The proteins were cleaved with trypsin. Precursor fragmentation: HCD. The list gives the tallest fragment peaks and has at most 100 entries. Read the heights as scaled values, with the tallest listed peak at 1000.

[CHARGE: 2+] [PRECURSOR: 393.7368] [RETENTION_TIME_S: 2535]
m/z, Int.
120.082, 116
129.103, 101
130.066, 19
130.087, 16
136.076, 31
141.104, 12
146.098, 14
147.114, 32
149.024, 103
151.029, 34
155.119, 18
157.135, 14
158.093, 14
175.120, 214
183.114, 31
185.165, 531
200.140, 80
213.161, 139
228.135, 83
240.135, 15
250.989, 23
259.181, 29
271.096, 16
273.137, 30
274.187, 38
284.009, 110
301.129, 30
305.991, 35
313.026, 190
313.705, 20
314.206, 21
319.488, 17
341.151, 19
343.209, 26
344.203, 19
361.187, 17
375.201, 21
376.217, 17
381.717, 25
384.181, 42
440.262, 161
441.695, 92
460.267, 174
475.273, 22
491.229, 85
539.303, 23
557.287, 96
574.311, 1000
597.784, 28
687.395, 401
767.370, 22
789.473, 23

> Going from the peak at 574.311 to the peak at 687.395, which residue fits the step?
Gap: 113.084 | Match: leucine or isoleucine (L/I) | Residue mass: 113.084

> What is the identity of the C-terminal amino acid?
Arginine, i.e. R.

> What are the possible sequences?
VLNWVR
Est. probability: 99%

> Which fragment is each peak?
158.093,y1-NH3
175.120,y1
185.165,a2
200.140,internal LN-CO
213.161,b2
228.135,internal LN
273.137,internal NW-CO
274.187,y2
301.129,internal NW
344.203,y5^2+
460.267,y3
557.287,y4-NH3
574.311,y4
687.395,y5

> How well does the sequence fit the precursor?
That is an error of +5.4 ppm, since the calculated m/z is 393.7347.